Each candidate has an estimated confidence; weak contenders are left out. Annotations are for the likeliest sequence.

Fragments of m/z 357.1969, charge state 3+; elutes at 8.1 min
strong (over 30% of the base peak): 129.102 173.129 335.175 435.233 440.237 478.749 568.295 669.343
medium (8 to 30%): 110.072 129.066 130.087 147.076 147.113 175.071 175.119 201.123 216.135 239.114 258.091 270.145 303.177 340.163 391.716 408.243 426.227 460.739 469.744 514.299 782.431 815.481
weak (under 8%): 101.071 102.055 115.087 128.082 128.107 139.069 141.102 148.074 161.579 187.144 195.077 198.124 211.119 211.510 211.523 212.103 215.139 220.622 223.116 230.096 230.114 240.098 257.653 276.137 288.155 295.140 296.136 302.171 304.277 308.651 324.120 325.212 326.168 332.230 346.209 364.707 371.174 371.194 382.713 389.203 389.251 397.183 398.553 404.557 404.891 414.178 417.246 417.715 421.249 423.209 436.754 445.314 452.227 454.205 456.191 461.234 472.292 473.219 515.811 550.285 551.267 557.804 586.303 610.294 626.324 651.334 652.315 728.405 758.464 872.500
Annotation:
101.071 imm(Q)
110.072 imm(H)
147.076 int SS-28
173.129 a2
175.071 int SS
175.119 y1
187.144 int LT-28
201.123 b2
212.103 int TQ-18
215.139 int LT
220.622 y3^2+
230.114 int TQ
270.145 b3-18
276.137 y4-17^2+
288.155 b3
302.171 int SLT
303.177 y2
326.168 y5-18^2+
335.175 y5^2+
382.713 y6-18^2+
389.203 int SSLT
391.716 y6^2+
423.209 y3-17
426.227 y7-18^2+
435.233 y7^2+
440.237 y3
469.744 y8-18^2+
478.749 y8^2+
550.285 y4-18
551.267 y4-17
568.295 y4
651.334 y5-18
652.315 y5-17
669.343 y5
782.431 y6
Best match: ISSLTQHQR 99%
Mods: none
Monoisotopic mass: 1068.5676 Da
Explained intensity: 63%
Bonds covered: 8 of 8
Protein match: Zinc finger protein 554 (ZNF554, Q86TJ5)
Taxon: Homo sapiens
Measured neutral mass: 1068.569 Da
Residues whose order the peaks leave open: none

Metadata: The sample was sourced from Homo sapiens. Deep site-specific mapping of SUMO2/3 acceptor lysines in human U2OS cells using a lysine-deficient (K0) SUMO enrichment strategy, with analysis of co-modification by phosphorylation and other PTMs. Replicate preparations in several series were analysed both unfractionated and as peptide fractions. Cleaved with trypsin. Fragmentation used: HCD.